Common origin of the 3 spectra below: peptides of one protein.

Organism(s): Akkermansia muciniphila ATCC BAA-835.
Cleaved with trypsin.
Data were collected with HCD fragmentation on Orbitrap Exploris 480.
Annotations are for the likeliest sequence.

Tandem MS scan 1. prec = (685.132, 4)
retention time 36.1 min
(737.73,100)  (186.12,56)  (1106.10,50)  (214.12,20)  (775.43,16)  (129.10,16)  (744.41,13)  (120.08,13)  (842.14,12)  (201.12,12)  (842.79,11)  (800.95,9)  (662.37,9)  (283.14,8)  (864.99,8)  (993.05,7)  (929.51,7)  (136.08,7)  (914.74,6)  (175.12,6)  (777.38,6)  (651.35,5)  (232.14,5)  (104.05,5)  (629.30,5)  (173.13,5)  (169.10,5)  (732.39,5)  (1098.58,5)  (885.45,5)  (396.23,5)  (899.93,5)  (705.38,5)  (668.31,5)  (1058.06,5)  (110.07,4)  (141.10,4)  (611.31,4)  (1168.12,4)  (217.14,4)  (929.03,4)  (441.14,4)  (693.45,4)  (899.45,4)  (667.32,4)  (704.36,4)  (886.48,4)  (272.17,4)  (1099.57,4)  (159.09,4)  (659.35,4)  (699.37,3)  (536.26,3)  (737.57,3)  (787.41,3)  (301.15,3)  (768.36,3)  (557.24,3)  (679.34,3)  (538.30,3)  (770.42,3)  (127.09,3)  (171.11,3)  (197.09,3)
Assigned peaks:
| m/z | ion |
|---|---|
| 175.12 | y1 +R |
| 232.14 | y2 +G |
| 272.17 | y7^3+ |
| 538.30 | y9^2+ +FN |
| 651.35 | y11^2+ +PE |
| 744.41 | y13^2+ +SV |
| 800.95 | y14^2+ +L |
| 864.99 | y15^2+ +K |
| 929.03 | y16^2+ +Q |
| 993.05 | y18^2+ +GA |
| 662.37 | y18^3+ |
| 705.38 | y19^3+ +E |
| 1106.10 | y20^2+ +P |
| 737.73 | y20^3+ |
| 775.43 | y21^3+ +I |
| 842.14 | y23^3+ +SL |
| 214.12 | b2 +NV |
| 301.15 | b3 +S |
| 197.09 | b2-NH3 |
| 283.14 | b3-H2O |
| 396.23 | b4-H2O |
| 186.12 | a2 |
| 173.13 | int. SL-CO |
| 201.12 | int. SL |
| 120.08 | Imm-F |
Proposed peptide: NVSLIPEGAQKLSVPEFNRLALEGR
How sure: near certain, 99%

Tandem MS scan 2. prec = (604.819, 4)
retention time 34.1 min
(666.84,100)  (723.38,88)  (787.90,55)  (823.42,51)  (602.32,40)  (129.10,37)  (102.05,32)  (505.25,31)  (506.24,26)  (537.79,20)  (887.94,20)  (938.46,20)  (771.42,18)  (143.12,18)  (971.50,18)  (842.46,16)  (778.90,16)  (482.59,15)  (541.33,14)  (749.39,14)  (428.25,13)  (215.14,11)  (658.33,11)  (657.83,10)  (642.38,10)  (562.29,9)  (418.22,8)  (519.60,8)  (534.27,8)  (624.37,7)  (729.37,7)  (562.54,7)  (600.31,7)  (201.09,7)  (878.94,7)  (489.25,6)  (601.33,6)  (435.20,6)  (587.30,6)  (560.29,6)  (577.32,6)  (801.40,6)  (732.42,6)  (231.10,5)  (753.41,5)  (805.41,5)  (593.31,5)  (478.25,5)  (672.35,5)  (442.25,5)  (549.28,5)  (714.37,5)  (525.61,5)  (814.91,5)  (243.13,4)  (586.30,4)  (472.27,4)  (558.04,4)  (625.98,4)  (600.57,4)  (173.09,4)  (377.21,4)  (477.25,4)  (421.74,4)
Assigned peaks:
| m/z | ion |
|---|---|
| 418.22 | y3 +WGR |
| 505.25 | y4 +S |
| 732.42 | y6 +KV |
| 537.79 | y9^2+ +ARD |
| 602.32 | y10^2+ +E |
| 666.84 | y11^2+ +E |
| 723.38 | y12^2+ +L |
| 482.59 | y12^3+ |
| 787.90 | y13^2+ +E |
| 525.61 | y13^3+ |
| 823.42 | y14^2+ +A |
| 549.28 | y14^3+ |
| 887.94 | y15^2+ +E |
| 938.46 | y16^2+ +T |
| 625.98 | y16^3+ |
| 749.39 | y19^3+ +KEI |
| 562.29 | y19^4+ |
| 428.25 | b4 |
| 541.33 | b5 +I |
| 642.38 | b6 +T |
| 771.42 | b7 +E |
| 842.46 | b8 +A |
| 421.74 | b8^2+ |
| 971.50 | b9 +E |
| 593.31 | y10-H2O^2+ |
| 657.83 | y11-H2O^2+ |
| 778.90 | y13-H2O^2+ |
| 878.94 | y15-H2O^2+ |
| 624.37 | b6-H2O |
| 753.41 | b7-H2O |
| 377.21 | b7-H2O^2+ |
| 477.25 | b9-H2O^2+ |
| 143.12 | a2 |
| 600.31 | parent-H2O^4+ |
| 600.57 | parent-NH3^4+ |
| 173.09 | int. EA-CO |
| 201.09 | int. EA |
| 215.14 | int. IT |
| 231.10 | int. TE |
| 243.13 | int. EI |
| 472.27 | int. KEIT |
| 102.05 | Imm-E |
| 562.54 | y19^4+ 13C |
| 658.33 | y11-H2O^2+ 13C |
Proposed peptide: GLKEITEAELEEARDKVSWGR
How sure: near certain, 99%

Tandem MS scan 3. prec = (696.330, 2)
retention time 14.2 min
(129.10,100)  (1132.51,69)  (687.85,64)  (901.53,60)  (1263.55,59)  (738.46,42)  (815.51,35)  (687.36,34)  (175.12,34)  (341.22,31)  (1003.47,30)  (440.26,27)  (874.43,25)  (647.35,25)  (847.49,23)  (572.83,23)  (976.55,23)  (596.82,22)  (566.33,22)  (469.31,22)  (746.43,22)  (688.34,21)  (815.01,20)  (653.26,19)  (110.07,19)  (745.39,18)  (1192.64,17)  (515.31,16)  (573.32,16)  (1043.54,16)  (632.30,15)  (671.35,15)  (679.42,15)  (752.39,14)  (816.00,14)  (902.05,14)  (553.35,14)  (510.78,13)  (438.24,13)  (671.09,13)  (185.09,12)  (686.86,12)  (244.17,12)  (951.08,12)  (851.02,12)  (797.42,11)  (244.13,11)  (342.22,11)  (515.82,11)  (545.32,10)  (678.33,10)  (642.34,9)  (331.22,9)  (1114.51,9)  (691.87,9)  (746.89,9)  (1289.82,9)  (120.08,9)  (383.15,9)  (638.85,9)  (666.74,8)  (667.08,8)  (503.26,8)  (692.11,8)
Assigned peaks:
| m/z | ion |
|---|---|
| 175.12 | y1 +R |
| 503.26 | y4 +QAE |
| 632.30 | y5 +E |
| 745.39 | y6 +L |
| 874.43 | y7 +E |
| 1003.47 | y8 +E |
| 1132.51 | y9 +E |
| 1263.55 | y10 +M |
| 1114.51 | y9-H2O |
Proposed peptide: KMEEELEQAER
How sure: near certain, 99%

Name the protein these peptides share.
ATP-dependent zinc metalloprotease FtsH (ftsH, B2UMY1).

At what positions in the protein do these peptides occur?
NVSLIPEGAQKLSVPEFNRLALEGR (142-166), GLKEITEAELEEARDKVSWGR (517-537), KMEEELEQAER (783-793).

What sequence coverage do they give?
They cover 57 of 812 residues (7%).